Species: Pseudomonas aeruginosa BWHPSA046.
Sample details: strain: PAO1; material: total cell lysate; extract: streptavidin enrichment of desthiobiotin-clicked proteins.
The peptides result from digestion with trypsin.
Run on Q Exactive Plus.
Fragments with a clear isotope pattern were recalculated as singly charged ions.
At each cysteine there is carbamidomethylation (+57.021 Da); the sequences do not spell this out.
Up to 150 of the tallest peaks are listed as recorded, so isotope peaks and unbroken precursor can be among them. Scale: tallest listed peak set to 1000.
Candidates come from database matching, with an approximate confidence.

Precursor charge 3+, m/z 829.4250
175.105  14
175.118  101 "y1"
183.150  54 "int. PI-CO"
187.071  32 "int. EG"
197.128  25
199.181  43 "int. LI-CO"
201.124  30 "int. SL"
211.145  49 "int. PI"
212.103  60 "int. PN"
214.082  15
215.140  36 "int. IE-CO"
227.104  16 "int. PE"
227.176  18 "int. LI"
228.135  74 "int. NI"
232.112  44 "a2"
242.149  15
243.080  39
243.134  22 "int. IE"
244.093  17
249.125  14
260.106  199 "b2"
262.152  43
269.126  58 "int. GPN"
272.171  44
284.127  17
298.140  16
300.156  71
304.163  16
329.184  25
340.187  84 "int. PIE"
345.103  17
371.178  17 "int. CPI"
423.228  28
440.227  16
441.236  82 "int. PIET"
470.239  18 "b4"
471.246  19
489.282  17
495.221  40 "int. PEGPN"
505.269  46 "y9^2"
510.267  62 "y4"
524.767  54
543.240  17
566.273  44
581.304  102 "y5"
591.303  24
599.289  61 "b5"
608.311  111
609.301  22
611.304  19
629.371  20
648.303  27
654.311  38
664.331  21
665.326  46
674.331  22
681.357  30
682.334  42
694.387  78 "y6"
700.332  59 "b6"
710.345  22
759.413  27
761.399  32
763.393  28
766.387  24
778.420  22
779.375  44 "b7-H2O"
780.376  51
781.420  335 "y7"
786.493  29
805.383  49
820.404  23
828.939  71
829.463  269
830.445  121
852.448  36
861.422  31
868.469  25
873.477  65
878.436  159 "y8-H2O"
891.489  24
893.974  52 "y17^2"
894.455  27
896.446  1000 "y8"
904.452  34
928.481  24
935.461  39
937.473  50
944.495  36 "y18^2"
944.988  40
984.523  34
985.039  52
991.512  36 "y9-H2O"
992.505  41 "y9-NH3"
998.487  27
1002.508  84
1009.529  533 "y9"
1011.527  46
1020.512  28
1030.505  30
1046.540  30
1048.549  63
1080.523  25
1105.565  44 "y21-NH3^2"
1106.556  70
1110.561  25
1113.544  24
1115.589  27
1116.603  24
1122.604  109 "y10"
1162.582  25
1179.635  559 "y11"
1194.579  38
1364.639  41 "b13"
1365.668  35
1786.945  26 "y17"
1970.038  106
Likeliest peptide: VCPIETPEGPNIGLIN(deam)SLATYAR
Match probability: 99%
Also possible: none in contention
PTMs: deamidation on N16; Chemical formula: C109H176N28O36S; Calculated monoisotopic mass: 2485.2523 Da; Explained intensity: 60%; Protein match: DNA-directed RNA polymerase subunit beta (rpoB, Q51561); Organism: Pseudomonas aeruginosa; Order not fixed by the main ion series: V1-C2, P3-I4, P7-I12, T20-A22